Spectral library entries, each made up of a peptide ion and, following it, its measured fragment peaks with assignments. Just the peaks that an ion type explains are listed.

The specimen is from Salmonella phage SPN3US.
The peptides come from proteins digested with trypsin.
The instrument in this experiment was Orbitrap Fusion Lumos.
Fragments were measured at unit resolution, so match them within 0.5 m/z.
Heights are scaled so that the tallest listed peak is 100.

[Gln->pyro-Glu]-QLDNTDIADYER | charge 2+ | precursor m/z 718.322
136.23 7 Y immonium
157.14 4 y1-18
175.14 18 y1
197.12 10 a2
225.27 7 b2
304.25 14 y2
340.26 7 b3
426.25 5 a4
454.22 8 b4
467.27 27 y3
537.29 17 b5-18
539.94 13 y9-18^2
555.28 25 b5
582.32 34 y4
583.15 4 y4 13C
635.34 10 y5-18
652.30 13 b6-18
653.33 100 y5
654.34 10 y5 13C
670.31 12 b6
709.46 16 parent-18^2
766.37 38 y6
767.38 6 y6 13C
881.45 38 y7
964.49 5 y8-18
982.44 14 y8
Estimated confidence: 99%